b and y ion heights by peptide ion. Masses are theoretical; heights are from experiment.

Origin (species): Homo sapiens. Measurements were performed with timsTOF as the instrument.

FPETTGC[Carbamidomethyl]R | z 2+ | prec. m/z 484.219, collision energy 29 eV
```
1. 245.1284 <12> "b2"
2. 374.1711 <38> "b3"
3. 392.1711 <20> "y3"
4. 475.2187 <22> "b4"
5. 493.2188 <15> "y4"
6. 594.2664 <100> "y5"
7. 723.3090 <64> "y6"
8. 820.3618 <40> "y7"
```

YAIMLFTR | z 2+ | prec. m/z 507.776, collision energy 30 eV
```
1. 235.1077 <7> "b2"
2. 276.1666 <9> "y2"
3. 348.1918 <4> "b3"
4. 423.2350 <9> "y3"
5. 479.2323 <15> "b4"
6. 536.3191 <35> "y4"
7. 667.3596 <100> "y5"
8. 780.4437 <37> "y6"
9. 851.4808 <42> "y7"
```

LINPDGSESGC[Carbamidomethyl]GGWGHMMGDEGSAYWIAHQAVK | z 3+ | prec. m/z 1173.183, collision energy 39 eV
```
1. 227.1754 <41> "b2"
2. 341.2183 <40> "b3"
3. 553.2980 <66> "b5"
4. 653.3729 <33> "y6"
5. 816.3943 <100> "y15++"
6. 970.4476 <40> "b10"
7. 1015.9642 <28> "y18++"
8. 1029.9088 <93> "b20++"
9. 1115.5996 <52> "y9"
```